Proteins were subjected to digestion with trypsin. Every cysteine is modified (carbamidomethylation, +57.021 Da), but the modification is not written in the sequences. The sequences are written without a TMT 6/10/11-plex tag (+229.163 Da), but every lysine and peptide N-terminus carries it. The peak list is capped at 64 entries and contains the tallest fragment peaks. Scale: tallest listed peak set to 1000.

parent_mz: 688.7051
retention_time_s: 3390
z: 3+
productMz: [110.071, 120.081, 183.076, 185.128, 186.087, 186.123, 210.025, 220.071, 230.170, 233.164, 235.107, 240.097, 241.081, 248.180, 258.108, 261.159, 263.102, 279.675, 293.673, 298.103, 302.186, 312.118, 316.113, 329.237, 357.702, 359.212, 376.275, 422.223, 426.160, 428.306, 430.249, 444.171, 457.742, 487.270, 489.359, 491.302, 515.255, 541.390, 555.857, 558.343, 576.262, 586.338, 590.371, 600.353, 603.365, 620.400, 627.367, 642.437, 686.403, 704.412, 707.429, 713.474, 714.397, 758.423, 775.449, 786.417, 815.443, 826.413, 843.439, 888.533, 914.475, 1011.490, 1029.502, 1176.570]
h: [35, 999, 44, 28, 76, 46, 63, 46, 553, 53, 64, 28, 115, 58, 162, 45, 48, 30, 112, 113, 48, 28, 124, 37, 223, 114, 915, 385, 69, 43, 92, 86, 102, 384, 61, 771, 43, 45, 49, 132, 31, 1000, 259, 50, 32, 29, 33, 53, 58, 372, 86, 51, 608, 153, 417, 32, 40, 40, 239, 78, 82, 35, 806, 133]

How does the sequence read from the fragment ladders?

Precursor at m/z 688.7051 and 3+, hence neutral mass 2063.093 Da.

y-ion series, C-terminus onward, starting at 19.018 (water plus a proton):
y1 376.275: +357.257 = K(+229.16)
y2 491.302: +115.027 = D
y3 590.371: +99.069 = V
y4 704.412: +114.041 = N
y5 775.449: +71.037 = A
y6 888.533: +113.084 = L/I
Interval from the last y ion to the full peptide (MH+): 1175.57 = a gap of unknown composition

b ladder, starting at 1.007 for a proton, read from the N-terminus:
b1 359.212: +358.205 = E with the terminal +229.16
b2 430.249: +71.037 = A
b3 487.270: +57.021 = G
b4 586.338: +99.068 = V
b5 714.397: +128.059 = Q
b6 843.439: +129.042 = E
b7 914.475: +71.036 = A
b8 1029.502: +115.027 = D
b9 1176.570: +147.068 = F

The assignment is EAGVQEADFLANVDK, and calculation gives its mass as 2063.094 Da. The mass differences alone cannot distinguish L from I.

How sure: firm, 99%
Peak assignments: 376.275 [y1] | 491.302 [y2] | 590.371 [y3] | 704.412 [y4] | 775.449 [y5] | 888.533 [y6] | 359.212 [b1] | 430.249 [b2] | 487.270 [b3] | 586.338 [b4] | 714.397 [b5] | 843.439 [b6] | 914.475 [b7] | 1029.502 [b8] | 1176.570 [b9] | 686.403 [y4-H2O] | 758.423 [y5-NH3] | 826.413 [b6-NH3] | 1011.490 [b8-H2O] | 558.343 [a4] | 815.443 [a6] | 185.128 [int LA] | 186.087 [int AN] | 233.164 [int FL-CO] | 235.107 [int DF-CO] | 240.097 [int QE-H2O] | 258.108 [int QE] | 261.159 [int FL] | 263.102 [int DF] | 298.103 [int EAD-H2O] | 316.113 [int EAD] | 444.171 [int QEAD] | 120.081 [imm F] | 230.170 [intact tag]